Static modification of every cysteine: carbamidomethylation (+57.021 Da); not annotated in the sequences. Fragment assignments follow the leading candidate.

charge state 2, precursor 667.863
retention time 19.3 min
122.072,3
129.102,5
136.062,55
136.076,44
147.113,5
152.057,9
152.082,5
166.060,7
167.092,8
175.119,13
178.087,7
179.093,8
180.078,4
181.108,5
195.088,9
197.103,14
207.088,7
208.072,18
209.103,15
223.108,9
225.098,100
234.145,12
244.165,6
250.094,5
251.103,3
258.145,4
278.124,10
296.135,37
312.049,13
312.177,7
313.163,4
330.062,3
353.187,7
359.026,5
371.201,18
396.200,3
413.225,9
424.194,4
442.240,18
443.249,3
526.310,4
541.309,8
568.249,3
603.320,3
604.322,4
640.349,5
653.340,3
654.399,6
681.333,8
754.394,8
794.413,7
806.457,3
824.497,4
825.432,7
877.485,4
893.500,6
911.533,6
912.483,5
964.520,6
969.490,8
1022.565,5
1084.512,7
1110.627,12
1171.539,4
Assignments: 147.113 [y1 +K], 234.145 [y2 +S], 371.201 [y3 +H], 442.240 [y4 +A], 541.309 [y5 +V], 654.399 [y6 +L], 824.497 [y8 +GI], 911.533 [y9 +S], 1110.627 [y11 +AQ], 225.098 [b2 +SH], 296.135 [b3 +A], 424.194 [b4 +Q], 568.249 [b6 +SG], 681.333 [b7 +I], 794.413 [b8 +L], 964.520 [b10 +VA], 129.102 [y1-H2O], 1022.565 [y10-NH3], 207.088 [b2-H2O], 278.124 [b3-H2O], 197.103 [a2], 396.200 [a4], 653.340 [a7], 181.108 [internal-HA-CO], 209.103 [internal-HA], 258.145 [internal-SGI]
Peptide matches:
1. SHAQSGILVAHSK (confident)
Modified residues: none | Formula: C57H95N19O18 | Backbone bonds with an ion: 11 of 12 | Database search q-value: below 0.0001 | Source protein: Peroxidase (PMI1836, B4EZS4) | Protein positions: 2-14 | Taxon: Proteus mirabilis | Residues whose order the peaks leave open: S1-H2

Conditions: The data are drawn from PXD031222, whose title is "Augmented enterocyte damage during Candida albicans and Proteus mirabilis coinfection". The study covers Candida albicans and Proteus mirabilis HI4320. Sample details: strain: HI4320; medium: KBM cell culture medium; treatment: none (unconditioned medium); time: 5 h. Proteolysis: trypsin. MS instrument: Q Exactive HF.